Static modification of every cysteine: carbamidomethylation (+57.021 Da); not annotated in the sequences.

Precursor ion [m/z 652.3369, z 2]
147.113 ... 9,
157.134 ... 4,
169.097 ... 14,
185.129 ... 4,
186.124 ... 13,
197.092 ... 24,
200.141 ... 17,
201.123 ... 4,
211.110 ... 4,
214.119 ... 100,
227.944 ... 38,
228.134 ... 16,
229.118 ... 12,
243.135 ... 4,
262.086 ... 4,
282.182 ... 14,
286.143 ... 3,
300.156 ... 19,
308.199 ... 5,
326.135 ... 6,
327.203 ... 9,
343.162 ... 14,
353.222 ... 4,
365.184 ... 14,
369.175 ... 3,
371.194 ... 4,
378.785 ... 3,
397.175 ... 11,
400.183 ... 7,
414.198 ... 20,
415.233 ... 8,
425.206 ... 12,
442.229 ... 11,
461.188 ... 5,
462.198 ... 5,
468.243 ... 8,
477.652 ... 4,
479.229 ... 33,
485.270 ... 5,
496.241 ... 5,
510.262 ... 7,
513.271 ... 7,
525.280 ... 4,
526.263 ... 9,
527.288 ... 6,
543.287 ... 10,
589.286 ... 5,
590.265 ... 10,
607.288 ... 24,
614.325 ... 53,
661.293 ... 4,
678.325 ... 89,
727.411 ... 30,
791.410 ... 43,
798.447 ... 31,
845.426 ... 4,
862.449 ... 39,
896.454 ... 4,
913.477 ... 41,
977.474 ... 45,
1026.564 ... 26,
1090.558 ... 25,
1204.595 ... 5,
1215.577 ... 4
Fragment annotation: y1 +K (147.113), y3 +M[Oxidation]A (365.184), y4 +N (479.229), y5 +Q (607.288), y6 +A (678.325), y7 +L (791.410), y8 +A (862.449), y9 +D (977.474), y10 +L (1090.558), y11 +N (1204.595), b2 +VN (214.119), b3 +L (327.203), b4 +D (442.229), b5 +A (513.271), y2-H2O (200.141), y2-NH3 (201.123), y4-CH4SO (415.233), y4-NH3 (462.198), y5-CH4SO (543.287), y5-NH3 (590.265), y6-CH4SO (614.325), y6-NH3 (661.293), y7-CH4SO (727.411), y8-CH4SO (798.447), y8-NH3 (845.426), y9-CH4SO (913.477), y10-CH4SO (1026.564), b2-NH3 (197.092), b4-NH3 (425.206), b5-NH3 (496.241), a2 (186.124), a5 (485.270), AL-CO internal (157.134), AL internal (185.129), NL internal (228.134), LD internal (229.118), NM[Oxidation] internal (262.086), LDA internal (300.156), NLD internal (343.162), DALA internal (371.194), NLDA internal (414.198)
Likeliest peptide: VNLDALAQNM[Oxidation]AK
Match confidence: very high
Other contenders: -
Modified residues: oxidation on M10; Formula: C54H94N16O19S; Monoisotopic mass: 1302.6602 Da; Intensity explained: 83%; Bond coverage: 10 of 11; Measured neutral mass: 1302.659 Da

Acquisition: The study's record names Mus musculus and Heterocephalus glaber. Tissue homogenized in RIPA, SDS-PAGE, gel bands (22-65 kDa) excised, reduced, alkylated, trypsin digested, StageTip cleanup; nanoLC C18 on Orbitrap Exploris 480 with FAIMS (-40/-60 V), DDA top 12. Sample conditions: extract: in-gel tryptic digest. Enzymatic digestion was performed using trypsin. Note that the data were acquired on Orbitrap Exploris 480 with HCD fragmentation.